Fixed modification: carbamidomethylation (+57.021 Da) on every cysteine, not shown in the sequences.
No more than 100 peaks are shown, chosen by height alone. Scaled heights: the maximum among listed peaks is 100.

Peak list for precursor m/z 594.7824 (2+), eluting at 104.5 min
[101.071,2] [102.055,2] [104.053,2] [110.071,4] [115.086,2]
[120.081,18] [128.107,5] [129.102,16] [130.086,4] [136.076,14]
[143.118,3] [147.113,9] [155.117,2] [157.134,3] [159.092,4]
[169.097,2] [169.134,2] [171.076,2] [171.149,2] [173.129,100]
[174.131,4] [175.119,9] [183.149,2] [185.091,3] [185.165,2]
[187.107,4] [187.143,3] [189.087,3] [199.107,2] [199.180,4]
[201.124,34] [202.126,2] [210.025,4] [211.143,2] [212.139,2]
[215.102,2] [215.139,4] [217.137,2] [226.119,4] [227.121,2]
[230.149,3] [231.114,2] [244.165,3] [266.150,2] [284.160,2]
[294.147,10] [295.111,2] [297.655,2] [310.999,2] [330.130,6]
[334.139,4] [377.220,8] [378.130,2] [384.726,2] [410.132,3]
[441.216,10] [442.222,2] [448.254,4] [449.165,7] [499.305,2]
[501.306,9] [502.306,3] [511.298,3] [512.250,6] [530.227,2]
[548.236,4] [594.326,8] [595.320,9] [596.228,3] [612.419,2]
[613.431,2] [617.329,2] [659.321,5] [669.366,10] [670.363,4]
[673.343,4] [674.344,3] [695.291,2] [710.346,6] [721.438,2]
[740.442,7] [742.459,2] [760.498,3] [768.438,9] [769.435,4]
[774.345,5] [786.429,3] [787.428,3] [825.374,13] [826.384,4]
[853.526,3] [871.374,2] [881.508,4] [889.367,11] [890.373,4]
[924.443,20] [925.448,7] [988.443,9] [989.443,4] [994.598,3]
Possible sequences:
- SIVDDFAFM(ox)K - 99%
PTMs: oxidation on M9; Elemental formula: C54H81N11O17S; Error: -2.5 ppm; Cleavages seen: 8 of 9; From protein: GOLD domain-containing protein (DPMN_086615, A0A9D4KQT4); Precursor neutral mass: 1187.550 Da; Order not shown by the fragments: S1-I2
Fragment assignments:
147.113 y1
294.147 y2
441.216 y3
512.250 y4
659.321 y5
774.345 y6
889.367 y7
988.443 y8
201.124 b2
129.102 y1-H2O
130.086 y1-NH3
230.149 y2-CH4SO
377.220 y3-CH4SO
448.254 y4-CH4SO
595.320 y5-CH4SO
710.346 y6-CH4SO
825.374 y7-CH4SO
871.374 y7-H2O
924.443 y8-CH4SO
173.129 a2
187.107 int VD-CO
215.102 int VD
295.111 int FM(ox)
330.130 int VDD
334.139 int DFA
378.130 int DDF
449.165 int DDFA
104.053 imm(M)
120.081 imm(F)
174.131 a2 iso1
202.126 b2 iso1
442.222 y3 iso1
826.384 y7-CH4SO iso1
890.373 y7 iso1
925.448 y8-CH4SO iso1
989.443 y8 iso1

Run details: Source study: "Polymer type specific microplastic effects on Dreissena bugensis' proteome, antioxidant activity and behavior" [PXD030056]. Organism(s): Dreissena rostriformis bugensis. Recorded for this sample: material: digestive gland. Protein cleavage by trypsin. Tandem mass spectra were obtained on Q Exactive HF-X.